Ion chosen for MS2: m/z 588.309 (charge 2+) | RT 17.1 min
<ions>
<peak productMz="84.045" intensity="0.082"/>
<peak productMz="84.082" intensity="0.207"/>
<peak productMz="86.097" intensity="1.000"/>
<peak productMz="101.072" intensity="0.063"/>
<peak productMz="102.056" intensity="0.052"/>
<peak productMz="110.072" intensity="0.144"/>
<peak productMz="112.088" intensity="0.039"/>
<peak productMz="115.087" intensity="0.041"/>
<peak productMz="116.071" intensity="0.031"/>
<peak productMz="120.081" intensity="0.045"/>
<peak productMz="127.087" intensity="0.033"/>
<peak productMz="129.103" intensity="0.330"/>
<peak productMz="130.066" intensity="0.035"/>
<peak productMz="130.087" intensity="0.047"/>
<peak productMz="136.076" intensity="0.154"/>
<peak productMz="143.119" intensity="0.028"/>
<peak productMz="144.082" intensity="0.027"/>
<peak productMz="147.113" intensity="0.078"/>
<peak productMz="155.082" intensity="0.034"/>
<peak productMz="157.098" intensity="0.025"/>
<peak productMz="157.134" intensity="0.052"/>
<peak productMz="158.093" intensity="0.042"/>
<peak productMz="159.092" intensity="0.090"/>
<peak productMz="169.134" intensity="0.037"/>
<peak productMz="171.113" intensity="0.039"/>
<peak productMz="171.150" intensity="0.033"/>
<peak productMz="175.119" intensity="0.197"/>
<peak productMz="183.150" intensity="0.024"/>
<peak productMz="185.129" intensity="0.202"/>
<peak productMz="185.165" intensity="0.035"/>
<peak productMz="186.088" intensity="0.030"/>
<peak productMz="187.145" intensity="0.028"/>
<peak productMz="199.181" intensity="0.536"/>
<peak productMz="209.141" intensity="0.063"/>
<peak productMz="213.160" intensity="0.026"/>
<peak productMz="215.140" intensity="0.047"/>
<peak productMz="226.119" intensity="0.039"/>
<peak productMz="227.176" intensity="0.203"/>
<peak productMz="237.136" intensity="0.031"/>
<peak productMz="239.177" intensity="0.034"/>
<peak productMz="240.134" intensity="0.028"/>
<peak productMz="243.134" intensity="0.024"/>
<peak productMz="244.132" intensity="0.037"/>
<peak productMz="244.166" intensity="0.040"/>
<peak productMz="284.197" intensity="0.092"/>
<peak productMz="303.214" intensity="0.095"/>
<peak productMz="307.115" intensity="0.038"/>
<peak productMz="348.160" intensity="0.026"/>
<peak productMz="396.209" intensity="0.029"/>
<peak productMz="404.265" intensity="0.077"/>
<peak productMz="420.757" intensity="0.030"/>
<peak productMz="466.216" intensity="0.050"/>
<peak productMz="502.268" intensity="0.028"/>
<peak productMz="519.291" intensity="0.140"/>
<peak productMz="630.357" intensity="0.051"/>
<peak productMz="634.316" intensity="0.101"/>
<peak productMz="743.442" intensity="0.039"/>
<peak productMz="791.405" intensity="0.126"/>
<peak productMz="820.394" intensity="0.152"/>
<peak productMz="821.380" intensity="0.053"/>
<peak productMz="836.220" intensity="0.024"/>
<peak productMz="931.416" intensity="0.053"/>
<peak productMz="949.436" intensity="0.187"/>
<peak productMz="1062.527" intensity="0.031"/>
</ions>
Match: LLEWDDRTK (prob. 0.99)
PTMs: none
Formula: C52H82N14O17
Matched intensity: 60%
Bond coverage: 7 of 8
Protein: Putative Nitrite oxidoreductase, cytochrome c containing membrane subunit (NITMOv2_3640, A0A0K2GHE3)
Residues: 369-377
Organism: Nitrospira moscoviensis
Peak annotations:
| m/z | ion |
|---|---|
| 147.113 | y1 +K |
| 404.265 | y3 +RT |
| 519.291 | y4 +D |
| 634.316 | y5 +D |
| 820.394 | y6 +W |
| 949.436 | y7 +E |
| 1062.527 | y8 +L |
| 227.176 | b2 +LL |
| 129.103 | y1-H2O |
| 130.087 | y1-NH3 |
| 502.268 | y4-NH3 |
| 466.216 | y7-H2O++ |
| 199.181 | a2 |
| 215.140 | int(LE-CO) |
| 243.134 | int(LE) |
| 84.045 | immonium E-H2O |
| 84.082 | immonium K-NH3 |
| 86.097 | immonium L/I |
| 102.056 | immonium E |
| 112.088 | immonium R-NH3 |
| 159.092 | immonium W |

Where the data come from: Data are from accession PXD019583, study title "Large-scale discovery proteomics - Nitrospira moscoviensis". Sample species: Nitrospira moscoviensis. Recorded for this sample: strain: M-1; genome: NZ_CP011801.1; material: cells; medium: NOB mineral salts medium with nitrite; setting: membrane bioreactor, steady state; extract: membrane protein fraction (DDM solubilised). Proteins were subjected to digestion with trypsin. Note that the instrument was Q Exactive.